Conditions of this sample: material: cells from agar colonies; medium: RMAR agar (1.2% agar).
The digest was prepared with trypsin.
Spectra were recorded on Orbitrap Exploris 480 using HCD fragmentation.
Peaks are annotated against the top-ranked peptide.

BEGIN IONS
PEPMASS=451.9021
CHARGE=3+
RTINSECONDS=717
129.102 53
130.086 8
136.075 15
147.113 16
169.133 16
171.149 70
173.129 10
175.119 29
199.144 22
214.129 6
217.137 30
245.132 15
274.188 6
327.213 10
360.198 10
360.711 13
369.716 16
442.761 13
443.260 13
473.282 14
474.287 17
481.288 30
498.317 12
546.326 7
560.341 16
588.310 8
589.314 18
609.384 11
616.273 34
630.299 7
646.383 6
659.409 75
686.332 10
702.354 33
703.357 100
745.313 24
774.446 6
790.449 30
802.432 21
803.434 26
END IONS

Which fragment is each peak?
175.119 y1+ +R, 616.273 y4+ +YYD, 745.313 y5+ +E, 214.129 b2+ +GR, 327.213 b3+ +I, 481.288 b5+ +PG, 609.384 b6+ +K, 369.716 b7++ +E, 360.711 b7-H2O++, 136.075 imm(Y)

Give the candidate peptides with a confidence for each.
GRIPGKEYYDR
P(correct): 0.99
Other possibilities: -
Apparently also in the isolation window: VVNDLANR/2 at m/z 450.75, with 199.144 b2+, 360.198 y3+, 473.282 y4+, 588.310 y5+, 702.354 y6+